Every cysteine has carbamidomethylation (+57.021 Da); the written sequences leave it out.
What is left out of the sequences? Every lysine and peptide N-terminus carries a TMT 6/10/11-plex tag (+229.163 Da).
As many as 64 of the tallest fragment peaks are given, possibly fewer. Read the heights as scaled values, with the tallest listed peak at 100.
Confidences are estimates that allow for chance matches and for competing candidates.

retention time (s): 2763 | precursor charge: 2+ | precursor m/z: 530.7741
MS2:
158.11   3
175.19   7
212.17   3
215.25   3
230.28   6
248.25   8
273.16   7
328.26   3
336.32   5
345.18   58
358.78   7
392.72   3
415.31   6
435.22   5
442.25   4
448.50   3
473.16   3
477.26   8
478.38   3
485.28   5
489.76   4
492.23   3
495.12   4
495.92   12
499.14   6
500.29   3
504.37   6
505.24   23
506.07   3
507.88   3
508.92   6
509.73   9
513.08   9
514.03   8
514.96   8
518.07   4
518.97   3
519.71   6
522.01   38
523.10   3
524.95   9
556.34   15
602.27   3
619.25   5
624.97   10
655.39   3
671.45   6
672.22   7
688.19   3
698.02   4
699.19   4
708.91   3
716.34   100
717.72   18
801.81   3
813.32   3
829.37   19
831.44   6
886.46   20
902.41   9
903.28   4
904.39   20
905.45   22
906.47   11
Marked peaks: y1 +R (175.19); y5 (556.34); y6 +C (716.34); b2 +DC (505.24); b3 +P (602.27); b5 +NL (829.37); b6 +G (886.46); y1-NH3 (158.11); y3-NH3 (328.26); y4-NH3 (442.25); a2 (477.26); b1 or y3 (345.18); precursor-H2O++ (522.01); b2 13C (506.07)
Top hit: DCPNLGR
ID confidence: 0.99
Modified residues: only the fixed ones
Calculated monoisotopic mass: 1059.5334 Da
Precursor error: +0.2 ppm
Matched intensity: 49%
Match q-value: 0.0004
Protein: Eukaryotic translation initiation factor 4G (PAPYR_1561, A0ABQ8URW8)
Measured neutral mass: 1059.534 Da

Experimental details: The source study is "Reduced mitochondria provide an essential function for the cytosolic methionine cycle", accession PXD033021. The sample under study is from Paratrimastix pyriformis. Conditions of this sample: material: cells; tmt channels: differential centrifugation subcellular fractions (LOPIT). Digestion enzyme: trypsin. Acquired on Orbitrap Fusion with CID. Fragment m/z values are accurate only to about 0.5.